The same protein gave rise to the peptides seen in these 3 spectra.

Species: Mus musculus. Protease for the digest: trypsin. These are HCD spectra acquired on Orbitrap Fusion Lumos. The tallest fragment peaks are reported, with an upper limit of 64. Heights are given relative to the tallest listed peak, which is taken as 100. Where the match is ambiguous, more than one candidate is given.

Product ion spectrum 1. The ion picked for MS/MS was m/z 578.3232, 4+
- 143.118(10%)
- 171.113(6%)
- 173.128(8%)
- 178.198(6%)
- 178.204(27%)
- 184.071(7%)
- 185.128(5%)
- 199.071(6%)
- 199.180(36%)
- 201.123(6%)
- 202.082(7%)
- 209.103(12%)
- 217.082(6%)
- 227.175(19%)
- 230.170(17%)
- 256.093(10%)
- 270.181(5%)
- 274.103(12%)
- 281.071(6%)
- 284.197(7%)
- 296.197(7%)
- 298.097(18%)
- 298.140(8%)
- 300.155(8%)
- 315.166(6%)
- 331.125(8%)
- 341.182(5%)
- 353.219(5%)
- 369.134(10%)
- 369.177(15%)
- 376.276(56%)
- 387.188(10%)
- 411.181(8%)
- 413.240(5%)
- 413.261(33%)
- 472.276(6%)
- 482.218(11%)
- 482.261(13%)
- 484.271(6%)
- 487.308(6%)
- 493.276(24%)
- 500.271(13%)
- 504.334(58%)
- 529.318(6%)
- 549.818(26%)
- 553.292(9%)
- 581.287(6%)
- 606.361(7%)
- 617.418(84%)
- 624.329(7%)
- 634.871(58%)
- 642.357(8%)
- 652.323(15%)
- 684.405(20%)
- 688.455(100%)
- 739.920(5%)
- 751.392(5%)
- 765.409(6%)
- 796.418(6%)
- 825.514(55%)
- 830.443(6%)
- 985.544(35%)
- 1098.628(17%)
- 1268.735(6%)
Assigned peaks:
mz,ion
376.276,y1
504.334,y2
617.418,y3
688.455,y4
825.514,y5
413.261,y5^2
985.544,y6
493.276,y6^2
1098.628,y7
549.818,y7^2
606.361,y8^2
1268.735,y9
634.871,y9^2
684.405,y10^2
227.175,b2
413.240,b4
500.271,b5
487.308,y2-17
739.920,y11-18^2
482.261,b5-18
796.418,b8-18
199.180,a2
472.276,a5
143.118,internal GI-28
171.113,internal GI
173.128,internal SI-28
184.071,internal NS-18
185.128,internal LA
199.071,internal SE-18
201.123,internal SI
202.082,internal NS
209.103,internal HA
217.082,internal SE
256.093,internal ADS-18
270.181,internal VGI
274.103,internal ADS
284.197,internal GIL
298.097,internal C(cam)H
300.155,internal LAD
315.166,internal SIN
331.125,internal NSE
369.134,internal C(cam)HA
387.188,internal LADS
411.181,internal LC(cam)H
482.218,internal LC(cam)HA
230.170,whole tag
What it could be:
#1 ILADSINSEVGILC(cam)HALQK(tmt): 0.99

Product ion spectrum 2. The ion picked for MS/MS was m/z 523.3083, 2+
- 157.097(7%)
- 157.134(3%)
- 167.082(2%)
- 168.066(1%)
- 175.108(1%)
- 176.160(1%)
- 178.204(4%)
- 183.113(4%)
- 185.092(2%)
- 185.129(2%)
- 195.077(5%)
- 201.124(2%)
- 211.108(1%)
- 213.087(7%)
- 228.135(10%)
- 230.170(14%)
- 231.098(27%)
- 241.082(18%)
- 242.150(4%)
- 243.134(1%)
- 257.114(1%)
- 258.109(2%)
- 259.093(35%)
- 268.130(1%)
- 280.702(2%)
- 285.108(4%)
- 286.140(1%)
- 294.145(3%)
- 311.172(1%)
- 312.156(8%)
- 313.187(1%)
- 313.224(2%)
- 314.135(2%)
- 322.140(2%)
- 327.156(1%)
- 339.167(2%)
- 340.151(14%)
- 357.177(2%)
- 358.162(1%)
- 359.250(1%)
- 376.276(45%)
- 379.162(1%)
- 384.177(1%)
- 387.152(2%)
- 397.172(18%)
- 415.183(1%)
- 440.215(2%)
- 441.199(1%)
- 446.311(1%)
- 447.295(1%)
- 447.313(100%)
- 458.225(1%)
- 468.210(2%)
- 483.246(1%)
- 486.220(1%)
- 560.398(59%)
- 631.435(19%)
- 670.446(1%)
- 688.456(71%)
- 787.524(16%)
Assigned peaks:
mz,ion
376.276,y1
447.313,y2
560.398,y3
631.435,y4
688.456,y5
787.524,y6
259.093,b2
358.162,b3
415.183,b4
486.220,b5
359.250,y1-17
241.082,b2-18
340.151,b3-18
397.172,b4-18
468.210,b5-18
231.098,a2
458.225,a5
157.097,internal VG
157.134,internal AL-28
185.129,internal AL
228.135,internal VGA
242.150,internal GAL
268.130,internal EVG-18
286.140,internal EVG
313.187,internal GALA
357.177,internal EVGA
230.170,whole tag
What it could be:
#1 EEVGALAK(tmt): 0.99

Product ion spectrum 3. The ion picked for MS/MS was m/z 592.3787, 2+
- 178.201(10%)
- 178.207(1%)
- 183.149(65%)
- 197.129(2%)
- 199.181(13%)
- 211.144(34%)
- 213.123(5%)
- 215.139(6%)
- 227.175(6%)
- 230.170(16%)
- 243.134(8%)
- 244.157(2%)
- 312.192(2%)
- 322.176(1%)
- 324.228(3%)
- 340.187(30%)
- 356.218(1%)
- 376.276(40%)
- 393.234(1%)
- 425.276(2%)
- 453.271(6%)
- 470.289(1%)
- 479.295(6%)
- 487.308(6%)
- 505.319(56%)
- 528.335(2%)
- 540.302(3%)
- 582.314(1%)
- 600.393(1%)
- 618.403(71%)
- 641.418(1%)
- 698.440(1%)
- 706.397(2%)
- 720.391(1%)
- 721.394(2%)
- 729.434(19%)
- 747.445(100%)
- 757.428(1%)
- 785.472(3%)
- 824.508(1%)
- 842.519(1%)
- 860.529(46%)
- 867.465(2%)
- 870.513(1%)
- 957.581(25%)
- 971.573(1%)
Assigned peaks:
mz,ion
376.276,y1
505.319,y2
618.403,y3
747.445,y4
860.529,y5
957.581,y6
479.295,y6^2
227.175,b2
324.228,b3
487.308,y2-18
600.393,y3-18
729.434,y4-18
842.519,y5-18
470.289,y6-18^2
199.181,a2
183.149,internal LP-28
211.144,internal LP
215.139,internal LE-28
243.134,internal LE
322.176,internal PLE-18
340.187,internal PLE
356.218,internal LEL
453.271,internal LPLE
582.314,internal PLELE
230.170,whole tag
What it could be:
#1 LLPLELEK(tmt): 0.99

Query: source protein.
Phenylalanine-4-hydroxylase (Pah, P16331).

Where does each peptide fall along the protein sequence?
EEVGALAK (43-50), LLPLELEK (364-371), ILADSINSEVGILCHALQK (432-450).

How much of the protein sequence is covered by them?
They account for 35 of the protein's 453 residues (8%).